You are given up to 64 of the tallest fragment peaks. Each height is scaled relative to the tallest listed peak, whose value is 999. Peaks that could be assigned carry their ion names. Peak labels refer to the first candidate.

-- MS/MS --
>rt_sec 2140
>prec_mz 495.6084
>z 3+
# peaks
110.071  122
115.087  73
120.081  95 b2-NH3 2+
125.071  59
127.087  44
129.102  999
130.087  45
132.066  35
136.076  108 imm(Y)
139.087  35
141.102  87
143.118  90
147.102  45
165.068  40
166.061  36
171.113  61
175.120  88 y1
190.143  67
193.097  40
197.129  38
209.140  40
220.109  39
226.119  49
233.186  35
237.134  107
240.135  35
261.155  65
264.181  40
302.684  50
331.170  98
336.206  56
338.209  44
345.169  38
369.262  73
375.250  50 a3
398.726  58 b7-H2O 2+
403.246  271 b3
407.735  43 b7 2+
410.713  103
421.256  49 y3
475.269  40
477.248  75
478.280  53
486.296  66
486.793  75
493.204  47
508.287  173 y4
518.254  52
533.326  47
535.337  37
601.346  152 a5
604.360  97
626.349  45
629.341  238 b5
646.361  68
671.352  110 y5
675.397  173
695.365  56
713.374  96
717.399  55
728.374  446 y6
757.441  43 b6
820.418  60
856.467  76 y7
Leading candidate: RVFPEKGYSFVR, almost certain
Modified residues: none | Molecular formula: C70H105N19O17 | Mass error: +6.6 ppm | Intensity explained: 34% | Backbone bonds with an ion: 7 of 11 | Measured neutral mass: 1483.803 Da | Residues the ladder does not order: R1-F3, P4-E5, F10-V11

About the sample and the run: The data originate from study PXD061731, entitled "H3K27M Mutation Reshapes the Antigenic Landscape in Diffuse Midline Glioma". Species sampled: Homo sapiens. Sample conditions: strain: BT245; material: cells; genotype: H3K27M knockout (mutant H3F3A allele disrupted); health: diffuse midline glioma, H3K27-altered; treatment: untreated; medium: tumour stem medium; extract: HLA class I immunoprecipitation (W6/32). Keep in mind that nobody digested this sample with a protease before measuring it. The instrument in this experiment was Orbitrap Exploris 480; ions were fragmented by HCD.